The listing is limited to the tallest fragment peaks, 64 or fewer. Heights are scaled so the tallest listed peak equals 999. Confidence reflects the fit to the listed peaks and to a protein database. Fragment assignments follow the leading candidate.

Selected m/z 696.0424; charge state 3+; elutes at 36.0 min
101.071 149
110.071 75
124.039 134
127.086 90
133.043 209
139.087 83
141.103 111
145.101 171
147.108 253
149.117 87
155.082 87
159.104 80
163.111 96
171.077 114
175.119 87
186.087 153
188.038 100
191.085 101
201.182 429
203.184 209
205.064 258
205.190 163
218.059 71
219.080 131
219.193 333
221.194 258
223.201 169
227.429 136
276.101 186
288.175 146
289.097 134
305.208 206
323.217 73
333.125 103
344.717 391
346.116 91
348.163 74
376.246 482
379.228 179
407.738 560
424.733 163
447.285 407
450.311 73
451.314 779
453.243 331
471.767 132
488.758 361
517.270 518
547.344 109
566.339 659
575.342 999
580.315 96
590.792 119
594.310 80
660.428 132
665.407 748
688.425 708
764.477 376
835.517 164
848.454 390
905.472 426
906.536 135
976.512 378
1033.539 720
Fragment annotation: 451.314 -> y1+ | 566.339 -> y2+ | 665.407 -> y3+ | 764.477 -> y4+ | 835.517 -> y5+ | 906.536 -> y6+ | 376.246 -> b1+ | 447.285 -> b2+ | 575.342 -> b3+ | 688.425 -> b4+ | 848.454 -> b5+ | 905.472 -> b6+ | 976.512 -> b7+ | 1033.539 -> b8+ | 547.344 -> a3+ | 660.428 -> a4+ | 186.087 -> internal-GAG | 191.085 -> internal-M(ox)A-CO | 205.064 -> internal-GM(ox) | 218.059 -> internal-C(cam)G | 219.080 -> internal-M(ox)A | 276.101 -> internal-AGM(ox) | 289.097 -> internal-C(cam)GA | 346.116 -> internal-C(cam)GAG | 101.071 -> imm(Q) | 133.043 -> imm(C(cam)) | 305.208 -> whole tag
Ranking:
* (itraq8)-AAQLC(cam)GAGM(ox)AAVVDK(itraq8) (high)
Mods: an iTRAQ 8-plex tag on the N-terminus, carbamidomethylation on C5, oxidation on M9 and an iTRAQ 8-plex tag on K15
Matched intensity: 58%
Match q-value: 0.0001

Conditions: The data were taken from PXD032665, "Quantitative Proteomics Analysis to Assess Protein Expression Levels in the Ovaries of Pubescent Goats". The sample was obtained from Capra hircus. Sample details: strain: Anhui white goat; material: ovary; itraq mix: prepubertal and pubertal ovaries. Digest: trypsin. The instrument in this experiment was Q Exactive HF.